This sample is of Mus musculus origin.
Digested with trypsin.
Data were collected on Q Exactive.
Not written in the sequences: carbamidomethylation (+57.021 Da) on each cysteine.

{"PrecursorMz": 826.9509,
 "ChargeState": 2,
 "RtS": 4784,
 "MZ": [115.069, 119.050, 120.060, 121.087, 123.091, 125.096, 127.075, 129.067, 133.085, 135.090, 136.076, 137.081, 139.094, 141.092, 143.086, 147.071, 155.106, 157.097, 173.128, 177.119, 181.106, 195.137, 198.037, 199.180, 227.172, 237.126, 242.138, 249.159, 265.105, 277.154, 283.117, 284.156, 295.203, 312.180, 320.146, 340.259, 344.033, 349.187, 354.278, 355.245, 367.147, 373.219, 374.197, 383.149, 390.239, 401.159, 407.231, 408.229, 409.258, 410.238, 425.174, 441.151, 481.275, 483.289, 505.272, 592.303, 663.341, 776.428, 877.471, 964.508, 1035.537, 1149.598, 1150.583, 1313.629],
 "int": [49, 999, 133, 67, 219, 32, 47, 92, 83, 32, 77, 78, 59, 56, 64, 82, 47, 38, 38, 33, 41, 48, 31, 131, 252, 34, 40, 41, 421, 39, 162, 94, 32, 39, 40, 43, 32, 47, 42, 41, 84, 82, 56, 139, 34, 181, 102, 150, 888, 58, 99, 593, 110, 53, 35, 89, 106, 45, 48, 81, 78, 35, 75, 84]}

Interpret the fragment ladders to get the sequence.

The precursor sits at m/z 826.9509 with charge 2+, so the neutral mass is 1651.887 Da.

y ladder from the C-terminus, baseline water + proton = 19.018:
y 349.187: +330.169 = an unread stretch
y 505.272: +156.085 = a gap (could be R, or G + V, in either order)
y 592.303: +87.031 = S
y 663.341: +71.038 = A
y 964.508: +301.167 = an unread stretch
y 1035.537: +71.029 = A
y 1150.583: +115.046 = maybe D
y 1313.629: +163.046 = Y
Gap between the last y ion and the whole peptide (MH+): 339.27 = an unread stretch

From the N-terminus, the b series, with one proton (1.007) as its origin:
b2 227.172: +226.165 = maybe L/I + L/I
b3 340.259: +113.087 = L/I
b 776.428: +436.169 = an unread stretch
b 877.471: +101.043 = T

Joining the ladders at b 776.428 and y 964.508: 87.03 = S
Joining the ladders at b 877.471 and y 663.341: 113.09 = L/I

Putting the steps together: [gap 226.165]LY[gap 115.046]ASTLAS[gap 156.085][gap 330.169]. This is not a full sequence. Any L could be I.

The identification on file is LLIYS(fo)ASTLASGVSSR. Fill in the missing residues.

LL weighs 226.168, for the gap of 226.165.
S(fo) weighs 115.027, for the gap of 115.046.
GV weighs 156.090, for the gap of 156.085.
SSR weighs 330.165, for the gap of 330.169.
Whole peptide: calculated 1651.878 Da, measured 1651.887.

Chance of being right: 90%
Assigned peaks: 349.187 -> y3 +SSR | 505.272 -> y5 +GV | 592.303 -> y6 +S | 663.341 -> y7 +A | 964.508 -> y10 +STL | 1035.537 -> y11 +A | 1150.583 -> y12 +S(fo) | 1313.629 -> y13 +Y | 227.172 -> b2 +LL | 340.259 -> b3 +I | 776.428 -> b7 | 877.471 -> b8 +T | 199.180 -> a2 | 136.076 -> Imm-Y